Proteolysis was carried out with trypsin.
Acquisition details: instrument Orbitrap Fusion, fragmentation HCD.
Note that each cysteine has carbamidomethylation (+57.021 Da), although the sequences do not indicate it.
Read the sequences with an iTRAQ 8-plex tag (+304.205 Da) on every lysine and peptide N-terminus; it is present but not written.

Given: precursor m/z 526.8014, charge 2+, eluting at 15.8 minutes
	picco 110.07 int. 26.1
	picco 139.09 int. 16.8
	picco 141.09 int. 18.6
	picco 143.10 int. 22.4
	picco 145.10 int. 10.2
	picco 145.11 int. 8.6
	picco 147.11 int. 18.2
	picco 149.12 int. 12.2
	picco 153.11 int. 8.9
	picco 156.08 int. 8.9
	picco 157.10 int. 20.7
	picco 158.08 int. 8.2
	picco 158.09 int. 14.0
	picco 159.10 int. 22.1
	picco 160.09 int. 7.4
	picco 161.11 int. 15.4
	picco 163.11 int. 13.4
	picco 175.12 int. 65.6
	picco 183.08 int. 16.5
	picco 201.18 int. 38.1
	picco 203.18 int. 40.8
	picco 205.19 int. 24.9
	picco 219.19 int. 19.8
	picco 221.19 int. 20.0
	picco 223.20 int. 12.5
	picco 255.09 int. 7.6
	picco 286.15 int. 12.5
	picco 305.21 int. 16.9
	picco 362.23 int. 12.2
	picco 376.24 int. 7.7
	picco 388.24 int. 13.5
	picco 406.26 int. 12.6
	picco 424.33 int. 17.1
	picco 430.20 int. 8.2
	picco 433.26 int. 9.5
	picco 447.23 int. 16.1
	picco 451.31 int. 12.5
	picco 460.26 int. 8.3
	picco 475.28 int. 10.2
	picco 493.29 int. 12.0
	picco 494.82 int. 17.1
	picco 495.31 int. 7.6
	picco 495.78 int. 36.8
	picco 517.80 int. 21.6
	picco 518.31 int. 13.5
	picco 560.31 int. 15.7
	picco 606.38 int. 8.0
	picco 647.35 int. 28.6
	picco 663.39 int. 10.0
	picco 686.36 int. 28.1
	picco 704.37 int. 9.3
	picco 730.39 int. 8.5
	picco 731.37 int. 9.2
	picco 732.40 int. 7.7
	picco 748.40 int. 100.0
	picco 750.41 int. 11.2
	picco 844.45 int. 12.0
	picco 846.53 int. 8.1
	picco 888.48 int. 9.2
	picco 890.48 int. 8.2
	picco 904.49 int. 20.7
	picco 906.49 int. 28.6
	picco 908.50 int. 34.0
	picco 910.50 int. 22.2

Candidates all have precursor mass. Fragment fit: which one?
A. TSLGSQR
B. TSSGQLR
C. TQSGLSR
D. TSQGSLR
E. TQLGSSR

It's A: TSLGSQR. Ion types: b and y; matched: 8 for A, 5 for B, 3 for C, 5 for D and 3 for E.

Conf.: fairly high
Marked peaks:
y1-NH3: 158.09
y1: 175.12
y2-NH3: 286.15
b1: 406.26
y4-NH3: 430.20
y4: 447.23
b2-H2O: 475.28
b2: 493.29
p-H2O²⁺: 517.80
y5: 560.31
b3: 606.38
y6: 647.35
b4: 663.39